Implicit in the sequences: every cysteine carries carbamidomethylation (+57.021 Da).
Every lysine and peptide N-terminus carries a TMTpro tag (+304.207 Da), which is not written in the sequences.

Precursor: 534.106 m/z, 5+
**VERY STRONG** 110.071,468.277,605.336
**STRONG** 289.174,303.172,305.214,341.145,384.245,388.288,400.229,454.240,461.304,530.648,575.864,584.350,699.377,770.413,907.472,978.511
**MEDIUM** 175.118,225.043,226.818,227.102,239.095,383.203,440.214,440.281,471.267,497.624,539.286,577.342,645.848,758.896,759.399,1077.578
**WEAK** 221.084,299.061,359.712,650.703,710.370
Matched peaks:
| m/z | ion |
|---|---|
| 110.07 | immonium H |
| 175.12 | y1 |
| 227.10 | int PE |
| 305.21 | cleaved tag |
| 341.15 | int PEN |
| 359.71 | b3++ |
| 383.20 | y3-NH3 |
| 384.25 | b4+++ |
| 400.23 | y3 |
| 440.21 | int PENV |
| 440.28 | a1 |
| 454.24 | y8++ |
| 468.28 | b1 |
| 471.27 | y4 |
| 497.62 | b7+++ |
| 530.65 | b8+++ |
| 575.86 | b4++ |
| 577.34 | a2 |
| 584.35 | y5 |
| 605.34 | b2 |
| 645.85 | y12++ |
| 699.38 | y6 |
| 710.37 | y13++ |
| 758.90 | y14++ |
| 759.40 | y14++ isotope |
| 770.41 | y7 |
| 907.47 | y8 |
| 978.51 | y9 |
| 1077.58 | y10 |
Peptide call: YHIKPENVVAHADIAPQR (confident)
PTMs: only the fixed ones
Neutral mass: 2665.494 Da

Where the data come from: The sample was digested using trypsin. Instrument of acquisition: Orbitrap Fusion Lumos.